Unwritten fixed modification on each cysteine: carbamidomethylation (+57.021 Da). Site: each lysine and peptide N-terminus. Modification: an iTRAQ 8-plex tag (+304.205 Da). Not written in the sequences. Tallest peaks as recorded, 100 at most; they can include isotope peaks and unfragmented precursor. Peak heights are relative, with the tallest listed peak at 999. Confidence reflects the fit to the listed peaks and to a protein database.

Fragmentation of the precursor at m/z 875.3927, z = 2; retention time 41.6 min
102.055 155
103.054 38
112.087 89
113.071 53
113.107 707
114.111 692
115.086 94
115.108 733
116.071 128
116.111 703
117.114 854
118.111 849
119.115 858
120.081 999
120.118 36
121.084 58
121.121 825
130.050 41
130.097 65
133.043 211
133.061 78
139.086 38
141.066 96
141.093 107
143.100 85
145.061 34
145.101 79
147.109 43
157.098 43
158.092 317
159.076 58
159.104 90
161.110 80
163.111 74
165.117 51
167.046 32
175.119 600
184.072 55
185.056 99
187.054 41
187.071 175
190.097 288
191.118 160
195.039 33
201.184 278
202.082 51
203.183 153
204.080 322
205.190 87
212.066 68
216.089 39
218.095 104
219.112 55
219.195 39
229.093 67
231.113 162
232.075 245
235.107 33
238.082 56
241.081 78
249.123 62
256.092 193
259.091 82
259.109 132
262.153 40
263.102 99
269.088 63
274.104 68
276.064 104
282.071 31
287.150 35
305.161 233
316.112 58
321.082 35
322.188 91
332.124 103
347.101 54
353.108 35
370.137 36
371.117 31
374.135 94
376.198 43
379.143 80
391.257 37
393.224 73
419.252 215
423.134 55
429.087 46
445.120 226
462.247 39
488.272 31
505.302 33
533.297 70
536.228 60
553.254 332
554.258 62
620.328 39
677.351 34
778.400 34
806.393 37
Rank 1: NNSGEEFDCAFR
Match probability: 0.99
Elemental formula: C66[13C]7H108N21[15N]O26S
Bond coverage: 9 of 11
What each peak is: 175.119: y1, 322.188: y2, 393.224: y3, 553.254: y4, 419.252: b1, 533.297: b2, 620.328: b3, 677.351: b4, 806.393: b5, 158.092: y1-NH3, 305.161: y2-NH3, 376.198: y3-NH3, 536.228: y4-NH3, 391.257: a1, 505.302: a2, 778.400: a5, 256.092: internal-SGE-H2O, 274.104: internal-SGE, 316.112: internal-GEE, 347.101: internal-DCA, 379.143: internal-CAF, 423.134: internal-FDC, 102.055: imm(E), 112.087: imm(R-NH3), 133.043: imm(C(cam)), 113.107: reporter, 114.111: reporter, 115.108: reporter, 116.111: reporter, 117.114: reporter, 118.111: reporter, 119.115: reporter, 120.118: reporter, 121.121: reporter, 554.258: y4 isotope

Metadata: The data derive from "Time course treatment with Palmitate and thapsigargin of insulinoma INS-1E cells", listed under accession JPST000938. The analysed material came from Rattus rattus. Sample details: material: INS-1E insulinoma cells; strain: INS-1E. The enzyme used for digestion was trypsin. The measurements used LTQ Orbitrap Velos as the mass spectrometer and HCD for fragmentation.